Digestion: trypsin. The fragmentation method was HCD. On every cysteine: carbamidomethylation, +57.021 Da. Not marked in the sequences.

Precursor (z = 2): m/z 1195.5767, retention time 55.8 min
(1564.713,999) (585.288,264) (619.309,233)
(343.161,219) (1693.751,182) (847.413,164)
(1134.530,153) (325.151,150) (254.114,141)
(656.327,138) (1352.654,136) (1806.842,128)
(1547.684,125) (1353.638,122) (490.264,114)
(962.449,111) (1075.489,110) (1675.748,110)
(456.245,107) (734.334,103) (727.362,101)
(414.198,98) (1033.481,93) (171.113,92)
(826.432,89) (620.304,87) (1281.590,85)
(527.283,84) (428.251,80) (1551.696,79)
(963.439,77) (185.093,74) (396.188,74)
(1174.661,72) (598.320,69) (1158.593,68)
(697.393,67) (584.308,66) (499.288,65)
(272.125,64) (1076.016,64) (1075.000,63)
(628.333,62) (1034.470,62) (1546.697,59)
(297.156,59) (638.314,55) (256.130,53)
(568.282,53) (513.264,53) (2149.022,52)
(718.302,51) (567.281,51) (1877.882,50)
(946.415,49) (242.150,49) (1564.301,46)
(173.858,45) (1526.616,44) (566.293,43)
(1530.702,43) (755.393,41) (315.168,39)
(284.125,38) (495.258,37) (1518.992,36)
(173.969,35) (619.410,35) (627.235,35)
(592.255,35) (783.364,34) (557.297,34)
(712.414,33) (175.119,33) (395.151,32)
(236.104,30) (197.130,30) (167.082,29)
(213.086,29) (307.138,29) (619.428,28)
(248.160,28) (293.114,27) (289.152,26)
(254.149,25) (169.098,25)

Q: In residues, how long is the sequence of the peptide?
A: Length: 23 residues.

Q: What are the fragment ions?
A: int. PS-H2O (167.082), int. AP (169.098), b2 (171.113), int. PS (185.093), int. PD (213.086), b3 (242.150), y2 (248.160), int. PSS-H2O (254.114), int. APS (256.130), int. PSS (272.125), int. PDA (284.125), int. APSS (343.161), int. PSSAL (456.245), y4 (490.264), b6-H2O (495.258), b6 (513.264), b7-H2O (566.293), b7 (584.308), int. PSSALE (585.288), y5 (619.309), b8 (697.393), y6 (734.334), b9 (826.432), y7 (847.413), y8 (962.449), y9 (1033.481), y20 2+ (1075.000), y10 (1134.530), y11 (1281.590), y12 (1352.654), y14-H2O (1546.697), y14-NH3 (1547.684), y14 (1564.713), y15-H2O (1675.748), y15 (1693.751), y16 (1806.842), y17 (1877.882), y20 (2149.022)

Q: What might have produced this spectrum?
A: AVAPSSALEPDAFTADLDENQTK
Confidence in the match: very high, 99%
Alternative assignments: nothing close

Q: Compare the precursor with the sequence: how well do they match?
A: Calculated m/z: 1195.5715; error: +4.3 ppm.

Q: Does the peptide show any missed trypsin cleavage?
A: None.